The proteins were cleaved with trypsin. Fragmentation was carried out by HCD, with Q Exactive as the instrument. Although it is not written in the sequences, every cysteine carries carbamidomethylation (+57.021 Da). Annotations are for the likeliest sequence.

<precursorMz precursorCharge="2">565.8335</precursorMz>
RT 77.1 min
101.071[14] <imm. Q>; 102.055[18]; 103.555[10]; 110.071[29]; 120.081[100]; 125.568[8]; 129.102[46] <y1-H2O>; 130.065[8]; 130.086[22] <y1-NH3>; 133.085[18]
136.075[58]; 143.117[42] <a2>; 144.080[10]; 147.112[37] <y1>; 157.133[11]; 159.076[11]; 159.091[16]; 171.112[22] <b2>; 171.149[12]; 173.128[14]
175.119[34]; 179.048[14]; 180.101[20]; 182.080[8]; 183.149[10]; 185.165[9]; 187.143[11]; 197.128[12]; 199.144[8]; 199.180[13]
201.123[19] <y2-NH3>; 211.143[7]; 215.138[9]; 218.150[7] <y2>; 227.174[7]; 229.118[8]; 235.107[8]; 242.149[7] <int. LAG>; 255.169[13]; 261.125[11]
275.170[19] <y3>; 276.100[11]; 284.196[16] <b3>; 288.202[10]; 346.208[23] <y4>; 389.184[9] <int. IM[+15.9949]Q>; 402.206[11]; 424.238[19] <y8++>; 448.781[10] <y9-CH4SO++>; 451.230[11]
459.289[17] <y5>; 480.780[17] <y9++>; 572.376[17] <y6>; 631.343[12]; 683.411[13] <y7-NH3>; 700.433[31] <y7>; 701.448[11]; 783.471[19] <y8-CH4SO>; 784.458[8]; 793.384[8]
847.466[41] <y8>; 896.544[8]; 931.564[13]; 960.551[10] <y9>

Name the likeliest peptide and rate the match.
GLIM[+15.9949]QLLAGAK 99%

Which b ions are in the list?
b2 and b3.